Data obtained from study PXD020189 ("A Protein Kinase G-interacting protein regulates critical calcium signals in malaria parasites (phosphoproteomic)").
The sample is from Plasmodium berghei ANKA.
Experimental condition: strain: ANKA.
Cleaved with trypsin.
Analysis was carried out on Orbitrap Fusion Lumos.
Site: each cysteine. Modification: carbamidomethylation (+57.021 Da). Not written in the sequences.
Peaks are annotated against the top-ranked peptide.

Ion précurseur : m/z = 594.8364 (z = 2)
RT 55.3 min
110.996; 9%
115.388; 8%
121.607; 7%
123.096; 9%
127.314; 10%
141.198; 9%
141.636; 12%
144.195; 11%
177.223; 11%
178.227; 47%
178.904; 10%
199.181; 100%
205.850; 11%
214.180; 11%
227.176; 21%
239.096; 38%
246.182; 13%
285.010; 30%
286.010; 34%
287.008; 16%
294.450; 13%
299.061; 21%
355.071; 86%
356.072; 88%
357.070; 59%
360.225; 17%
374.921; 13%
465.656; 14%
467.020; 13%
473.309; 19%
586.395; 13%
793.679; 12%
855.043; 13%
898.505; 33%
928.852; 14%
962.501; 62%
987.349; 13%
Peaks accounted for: 199.181 a2 | 227.176 b2 | 246.182 y2 | 360.225 y3 | 473.309 y4 | 586.395 y5 | 898.505 y8-CH4SO | 962.501 y8
Best candidate: ILNDM(+15.99)LLNVK (0.99)
Mods: oxidation on M5 | Elemental formula: C52H93N13O16S | Intensity explained: 30% | Protein: Uncharacterized protein (PBANKA_0804700, A0A509ANA5) | Residues: 783-792 | Taxon: Plasmodium berghei | Residues the ladder does not order: N3-M5, V9-K10